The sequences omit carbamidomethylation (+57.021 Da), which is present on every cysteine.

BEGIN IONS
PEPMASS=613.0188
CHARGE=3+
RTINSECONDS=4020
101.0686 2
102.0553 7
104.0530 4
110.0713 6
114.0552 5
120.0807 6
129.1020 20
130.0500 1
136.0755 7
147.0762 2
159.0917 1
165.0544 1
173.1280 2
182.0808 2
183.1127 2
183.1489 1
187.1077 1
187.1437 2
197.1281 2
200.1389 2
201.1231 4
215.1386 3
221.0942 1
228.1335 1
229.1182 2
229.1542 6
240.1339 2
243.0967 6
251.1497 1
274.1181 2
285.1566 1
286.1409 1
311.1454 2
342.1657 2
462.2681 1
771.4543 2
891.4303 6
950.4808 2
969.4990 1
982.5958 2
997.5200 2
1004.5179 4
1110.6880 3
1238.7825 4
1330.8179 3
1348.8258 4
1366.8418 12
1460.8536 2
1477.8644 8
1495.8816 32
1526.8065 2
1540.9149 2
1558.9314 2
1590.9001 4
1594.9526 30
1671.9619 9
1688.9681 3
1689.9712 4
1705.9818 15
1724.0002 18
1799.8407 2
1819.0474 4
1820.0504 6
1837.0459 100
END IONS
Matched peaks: 102.0553 imm. E, 114.0552 b1, 120.0807 imm. F, 243.0967 b2, 342.1657 b3, 982.5958 y7, 1110.6880 y8, 1238.7825 y9, 1348.8258 y10-H2O, 1366.8418 y10, 1477.8644 y11-H2O, 1495.8816 y11, 1594.9526 y12, 1671.9619 b13, 1705.9818 y13-H2O, 1724.0002 y13, 1837.0459 parent
Putative IDs:
1. (ac)-AEVEQKKKRTFRKF 99%
Chemical formula: C83H137N25O22
Calculated mass: 1836.0370 Da
Error: -1.3 ppm
Bond coverage: 8 of 13
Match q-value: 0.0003
Source protein: Small ribosomal subunit protein uS19 (Rps15, P62843)
Protein positions: 2-15
Taxon: Mus musculus
Observed mass: 1836.035 Da
Stretches of unproven order: K8-K13

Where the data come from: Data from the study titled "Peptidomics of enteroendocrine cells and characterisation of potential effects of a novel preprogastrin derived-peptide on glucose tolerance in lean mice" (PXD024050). The material is from Mus musculus. Take into account that no protease digestion was applied to these peptides. Tandem mass spectra were obtained on Q Exactive.